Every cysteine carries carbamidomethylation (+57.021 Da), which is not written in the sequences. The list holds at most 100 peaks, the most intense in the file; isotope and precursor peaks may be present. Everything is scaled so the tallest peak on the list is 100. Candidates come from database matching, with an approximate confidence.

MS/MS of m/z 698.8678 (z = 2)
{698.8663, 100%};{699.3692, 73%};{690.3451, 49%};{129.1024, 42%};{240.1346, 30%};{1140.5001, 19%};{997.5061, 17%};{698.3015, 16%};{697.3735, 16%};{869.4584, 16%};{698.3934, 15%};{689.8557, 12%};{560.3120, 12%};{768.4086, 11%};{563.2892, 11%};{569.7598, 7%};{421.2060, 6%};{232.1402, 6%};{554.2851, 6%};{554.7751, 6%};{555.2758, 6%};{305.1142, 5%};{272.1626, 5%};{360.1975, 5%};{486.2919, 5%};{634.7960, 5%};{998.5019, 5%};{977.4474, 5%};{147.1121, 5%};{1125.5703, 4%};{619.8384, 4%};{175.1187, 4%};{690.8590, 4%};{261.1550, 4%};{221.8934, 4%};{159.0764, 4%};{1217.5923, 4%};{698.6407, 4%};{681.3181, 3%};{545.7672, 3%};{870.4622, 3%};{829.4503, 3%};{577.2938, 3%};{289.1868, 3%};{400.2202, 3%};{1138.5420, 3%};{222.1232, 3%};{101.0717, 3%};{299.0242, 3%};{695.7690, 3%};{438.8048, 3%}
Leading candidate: TGLQQTAHTVQGR
ID confidence: confident, 99%
Mods: none; Formula: C57H97N21O20; Calculated monoisotopic mass: 1395.7219 Da; Explained intensity: 62%; Bond coverage: 9 of 12; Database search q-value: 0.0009; Order not shown by the fragments: T1-G2, A7-H8, T9-V10
Peak labels:
101.0717,imm Q
159.0764,b2
175.1187,y1
232.1402,y2
272.1626,b3
360.1975,y3
400.2202,b4
554.2851,y10-H2O^2
554.7751,y10-NH3^2
555.2758,y10-NH3^2 iso1
560.3120,y5
563.2892,y10^2
619.8384,y11^2
689.8557,precursor-H2O^2
690.3451,precursor-NH3^2
698.8663,precursor^2
699.3692,precursor^2 iso1
768.4086,y7
869.4584,y8
870.4622,y8 iso1
997.5061,y9
998.5019,y9 iso1
1125.5703,y10

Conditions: The biological material was derived from Psylliodes chrysocephalus. Experimental condition: material: whole body, adult females (pool of 4). Enzyme: trypsin. Instrument: Q Exactive, HCD.